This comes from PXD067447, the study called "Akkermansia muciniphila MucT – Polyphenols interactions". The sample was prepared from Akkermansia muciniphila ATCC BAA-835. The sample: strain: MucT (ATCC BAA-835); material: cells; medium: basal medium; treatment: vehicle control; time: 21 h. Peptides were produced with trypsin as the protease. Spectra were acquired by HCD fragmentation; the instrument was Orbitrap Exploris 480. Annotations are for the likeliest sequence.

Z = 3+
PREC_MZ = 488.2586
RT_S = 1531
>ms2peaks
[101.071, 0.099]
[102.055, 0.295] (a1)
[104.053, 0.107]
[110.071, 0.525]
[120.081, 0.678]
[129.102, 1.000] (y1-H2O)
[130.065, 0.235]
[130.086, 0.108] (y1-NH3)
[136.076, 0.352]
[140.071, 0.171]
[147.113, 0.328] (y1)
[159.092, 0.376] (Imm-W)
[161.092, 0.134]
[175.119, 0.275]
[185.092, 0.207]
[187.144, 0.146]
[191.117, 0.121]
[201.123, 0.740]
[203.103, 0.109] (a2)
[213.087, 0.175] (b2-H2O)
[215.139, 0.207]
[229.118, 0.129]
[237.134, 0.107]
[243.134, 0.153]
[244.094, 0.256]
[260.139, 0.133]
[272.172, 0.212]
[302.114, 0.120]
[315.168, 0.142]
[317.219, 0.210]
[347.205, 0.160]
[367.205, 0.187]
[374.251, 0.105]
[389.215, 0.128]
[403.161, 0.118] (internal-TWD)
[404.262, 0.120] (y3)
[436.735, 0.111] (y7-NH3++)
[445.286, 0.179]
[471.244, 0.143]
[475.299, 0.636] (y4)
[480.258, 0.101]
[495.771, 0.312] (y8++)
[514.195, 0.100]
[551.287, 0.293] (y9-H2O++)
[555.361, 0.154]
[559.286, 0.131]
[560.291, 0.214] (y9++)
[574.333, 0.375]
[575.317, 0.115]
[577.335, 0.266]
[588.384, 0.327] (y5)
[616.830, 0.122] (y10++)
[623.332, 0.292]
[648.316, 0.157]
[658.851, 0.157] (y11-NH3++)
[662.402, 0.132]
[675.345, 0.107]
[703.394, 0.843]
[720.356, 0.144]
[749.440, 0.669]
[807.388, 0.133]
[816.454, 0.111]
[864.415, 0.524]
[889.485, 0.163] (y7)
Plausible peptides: {"ETLETWDIATRK": 0.99}
Formula: C64H103N17O22; Theoretical neutral mass: 1461.7464 Da; Explained intensity: 32%; Cleavages seen: 8 of 11; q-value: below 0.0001; Measured neutral mass: 1461.754 Da; Stretches of unproven order: E1-T2, W6-D7, T10-R11